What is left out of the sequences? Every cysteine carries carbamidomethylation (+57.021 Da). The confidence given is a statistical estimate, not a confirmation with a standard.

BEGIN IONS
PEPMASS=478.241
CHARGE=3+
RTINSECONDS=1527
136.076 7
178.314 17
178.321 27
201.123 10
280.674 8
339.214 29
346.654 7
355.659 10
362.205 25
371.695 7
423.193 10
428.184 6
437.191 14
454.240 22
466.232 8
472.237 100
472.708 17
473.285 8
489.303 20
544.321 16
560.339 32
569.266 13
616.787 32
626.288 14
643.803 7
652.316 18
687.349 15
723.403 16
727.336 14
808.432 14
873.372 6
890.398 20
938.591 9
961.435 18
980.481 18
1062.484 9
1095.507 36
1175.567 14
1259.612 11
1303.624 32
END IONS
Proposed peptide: ALHDDGTYATIQK (50%); else ALHDDGTYATLQK (50%)
Measured neutral mass: 1431.701 Da
Peak annotations, assuming the first:
  136.076 immonium Y
  280.674 y5++
  339.214 c3
  346.654 b7-H2O++
  355.659 b7++
  362.205 y6++
  428.184 b8-H2O++
  437.191 b8++
  454.240 c4
  472.237 parent-H2O+++
  472.708 b9++
  473.285 z4
  489.303 y4
  544.321 z5
  560.339 y5
  569.266 c5
  616.787 z11++
  626.288 c6
  643.803 b12++
  652.316 c12++
  723.403 y6
  727.336 c7
  808.432 z7
  873.372 b8
  890.398 c8
  961.435 c9
  980.481 z9
  1062.484 c10
  1095.507 z10
  1175.567 c11
  1303.624 c12

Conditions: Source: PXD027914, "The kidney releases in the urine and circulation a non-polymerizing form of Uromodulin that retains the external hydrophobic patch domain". The sample: organism: Homo sapiens; method: Orbitrap Fusion Lumos, trypsin digest, EThcD. Enzyme: trypsin. Tandem mass spectra were obtained by EThcD.